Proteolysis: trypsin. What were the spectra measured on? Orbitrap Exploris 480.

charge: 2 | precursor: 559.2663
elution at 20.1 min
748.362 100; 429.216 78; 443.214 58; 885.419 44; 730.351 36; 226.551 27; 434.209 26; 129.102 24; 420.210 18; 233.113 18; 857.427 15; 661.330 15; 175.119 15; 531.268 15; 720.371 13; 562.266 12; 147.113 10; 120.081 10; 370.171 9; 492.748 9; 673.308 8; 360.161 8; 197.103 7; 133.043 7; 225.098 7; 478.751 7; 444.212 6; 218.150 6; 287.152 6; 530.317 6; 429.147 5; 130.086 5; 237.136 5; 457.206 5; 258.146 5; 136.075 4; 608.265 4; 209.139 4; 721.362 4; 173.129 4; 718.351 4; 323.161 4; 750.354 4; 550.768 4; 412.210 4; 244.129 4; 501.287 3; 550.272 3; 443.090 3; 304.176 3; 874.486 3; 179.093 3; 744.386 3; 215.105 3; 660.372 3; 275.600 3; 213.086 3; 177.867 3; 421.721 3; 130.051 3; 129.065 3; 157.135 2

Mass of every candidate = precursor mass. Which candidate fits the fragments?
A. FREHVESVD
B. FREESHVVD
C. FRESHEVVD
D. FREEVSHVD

Chosen: D (FREEVSHVD). The b and y ions that match come to 5 for A, 6 for B, 5 for C and 10 for D.

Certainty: 0.99
Ions assigned:
233.113  y2
370.171  y3
457.206  y4
304.176  b2
562.266  b4
661.330  b5
748.362  b6
885.419  b7
443.214  b7²⁺
492.748  b8²⁺
215.105  y2-H2O
287.152  b2-NH3
730.351  b6-H2O
434.209  b7-H2O²⁺
720.371  a6
857.427  a7
197.103  int(SH-CO)
209.139  int(HV-CO)
225.098  int(SH)
237.136  int(HV)
120.081  imm(F)